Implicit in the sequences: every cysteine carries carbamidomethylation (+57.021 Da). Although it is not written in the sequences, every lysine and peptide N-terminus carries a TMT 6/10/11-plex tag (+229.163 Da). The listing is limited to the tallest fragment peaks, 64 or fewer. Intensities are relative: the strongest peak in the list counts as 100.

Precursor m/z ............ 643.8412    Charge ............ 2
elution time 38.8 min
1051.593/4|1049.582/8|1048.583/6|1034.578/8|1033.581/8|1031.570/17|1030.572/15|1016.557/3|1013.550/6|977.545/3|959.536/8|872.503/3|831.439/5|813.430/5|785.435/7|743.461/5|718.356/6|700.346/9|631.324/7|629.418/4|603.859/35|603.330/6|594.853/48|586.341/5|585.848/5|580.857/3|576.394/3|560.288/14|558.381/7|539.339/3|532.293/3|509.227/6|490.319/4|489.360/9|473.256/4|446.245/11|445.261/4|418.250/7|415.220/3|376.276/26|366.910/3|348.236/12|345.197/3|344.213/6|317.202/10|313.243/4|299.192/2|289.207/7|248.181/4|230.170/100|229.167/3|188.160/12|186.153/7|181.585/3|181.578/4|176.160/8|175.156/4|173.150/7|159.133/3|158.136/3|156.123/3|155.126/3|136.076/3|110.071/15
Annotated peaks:
y1 +K	376.276
y2 +L	489.360
b1 +S	317.202
b2 +E	446.245
b3 +N	560.288
b4 +A	631.324
y3-98	558.381
y4-98	629.418
y5-98	743.461
y6-98	872.503
b5-98	700.346
b6-98	813.430
a1	289.207
a2	418.250
a3	532.293
a4	603.330
precursor-98^2	594.853
intact tag	230.170
Sequence: SENAS(ph)LK
Probability correct: 0.99
Molecular formula: C46[13C]8H94N11[15N]2O20P
Mass error: -0.5 ppm
Bonds covered: 6 of 6
Species: Plasmodium falciparum
Stretches of unproven order: none

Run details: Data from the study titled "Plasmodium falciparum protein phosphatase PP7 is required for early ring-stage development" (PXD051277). Sample species: Plasmodium falciparum 3D7. Proteins were digested with trypsin. The mass spectrometer used was Orbitrap Eclipse, with HCD as the fragmentation method.